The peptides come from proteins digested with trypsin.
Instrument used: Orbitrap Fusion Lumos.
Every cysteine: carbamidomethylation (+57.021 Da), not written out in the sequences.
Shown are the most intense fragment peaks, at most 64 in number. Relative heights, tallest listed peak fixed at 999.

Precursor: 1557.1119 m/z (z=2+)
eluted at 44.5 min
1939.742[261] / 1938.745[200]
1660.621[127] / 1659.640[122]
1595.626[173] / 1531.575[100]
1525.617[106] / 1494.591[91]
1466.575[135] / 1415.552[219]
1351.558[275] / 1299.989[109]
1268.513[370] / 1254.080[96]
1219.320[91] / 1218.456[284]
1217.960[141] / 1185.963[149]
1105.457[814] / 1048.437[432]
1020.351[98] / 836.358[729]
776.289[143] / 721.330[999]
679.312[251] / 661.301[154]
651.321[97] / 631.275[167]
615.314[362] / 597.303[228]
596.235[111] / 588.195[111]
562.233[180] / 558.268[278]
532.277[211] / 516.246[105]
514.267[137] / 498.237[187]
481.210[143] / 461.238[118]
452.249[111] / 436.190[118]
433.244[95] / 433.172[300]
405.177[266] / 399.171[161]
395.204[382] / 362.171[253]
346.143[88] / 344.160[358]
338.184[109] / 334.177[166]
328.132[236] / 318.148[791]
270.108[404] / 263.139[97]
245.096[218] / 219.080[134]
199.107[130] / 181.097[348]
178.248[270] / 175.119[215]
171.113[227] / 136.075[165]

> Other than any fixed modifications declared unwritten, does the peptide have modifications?
Yes. Reportable: oxidation on M3 and oxidation on M16.

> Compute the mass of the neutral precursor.
M = (m/z − 1.00728) × 2 = 3112.209 Da.

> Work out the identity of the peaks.
175.119 y1 +R | 338.184 y2 +Y | 395.204 y3 +G | 558.268 y4 +Y | 721.330 y5 +Y | 836.358 y6 +D | 1048.437 y8 +PD | 1105.457 y9 +G | 1268.513 y10 +Y | 1415.552 y11 +M[Oxidation] | 1659.640 y13 +ED | 1217.960 y20^2 | 171.113 b2 +VA | 318.148 b3 +M[Oxidation] | 516.246 b5 +PT | 679.312 b6 +Y | 1351.558 y11-CH4SO | 1595.626 y13-CH4SO | 1938.745 y16-CH4SO | 1185.963 y20-CH4SO^2 | 452.249 b5-CH4SO | 498.237 b5-H2O | 615.314 b6-CH4SO | 661.301 b6-H2O | 651.321 a6 | 181.097 internal PT-H2O | 199.107 internal PT | 219.080 internal AM[Oxidation] | 245.096 internal M[Oxidation]P | 270.108 internal PGD | 328.132 internal M[Oxidation]PT-H2O | 344.160 internal PTY-H2O | 346.143 internal M[Oxidation]PT | 362.171 internal PTY | 433.172 internal YPGD | 588.195 internal PMDED | 631.275 internal PTYPGD | 136.075 imm(Y) | 1218.456 y20^2 M+1 | 1939.742 y16-CH4SO M+1

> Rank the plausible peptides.
1) VAM[Oxidation]PTYPGDYPMDEDM[Oxidation]YGPDDYYGYR [high, 99%]

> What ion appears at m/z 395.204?
m/z 395.204, ion y3, the last 3 residues (GYR), charge 1+.

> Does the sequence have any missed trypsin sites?
Missed cleavages: none.

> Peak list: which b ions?
b2, b3, b5 and b6.

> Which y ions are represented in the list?
y1, y2, y3, y4, y5, y6, y8, y9, y10, y11, y13 and y20.